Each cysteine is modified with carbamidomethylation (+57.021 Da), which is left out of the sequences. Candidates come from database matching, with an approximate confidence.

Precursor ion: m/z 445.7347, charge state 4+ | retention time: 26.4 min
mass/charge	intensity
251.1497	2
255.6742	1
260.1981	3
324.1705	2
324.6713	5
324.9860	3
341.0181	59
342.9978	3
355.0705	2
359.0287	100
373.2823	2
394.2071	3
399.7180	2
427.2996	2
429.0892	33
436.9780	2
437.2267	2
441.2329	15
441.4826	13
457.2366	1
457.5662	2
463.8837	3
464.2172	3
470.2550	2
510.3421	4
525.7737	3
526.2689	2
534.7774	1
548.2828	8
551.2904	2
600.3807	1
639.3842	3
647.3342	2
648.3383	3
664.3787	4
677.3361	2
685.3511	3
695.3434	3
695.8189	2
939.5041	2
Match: QGPKPGFENWEHLLK
P(correct): 0.99
Theoretical neutral mass: 1778.9104 Da
Intensity explained: 23%
Backbone bonds with an ion: 8 of 14
Protein match: DNA polymerase III subunit alpha (dnaE, Q1D042)
Explained peaks:
- 255.6742: y4²⁺
- 260.1981: y2
- 373.2823: y3
- 394.2071: b4-NH3
- 441.2329: precursor-H2O⁴⁺
- 441.4826: precursor-NH3⁴⁺
- 457.2366: y11³⁺
- 470.2550: y7²⁺
- 510.3421: y4
- 525.7737: y8-H2O²⁺
- 526.2689: y8-NH3²⁺
- 534.7774: y8²⁺
- 548.2828: b6-NH3
- 551.2904: y14³⁺
- 639.3842: y5
- 685.3511: y11²⁺
- 695.8189: b12-NH3²⁺
- 939.5041: y7

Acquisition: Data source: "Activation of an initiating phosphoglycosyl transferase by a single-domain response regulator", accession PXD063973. The biological source of the sample is Myxococcus xanthus DK 1622. Sample conditions: strain: DK1622 background; material: cells. Digestion protease: trypsin. Acquired on Orbitrap Exploris 480 with HCD.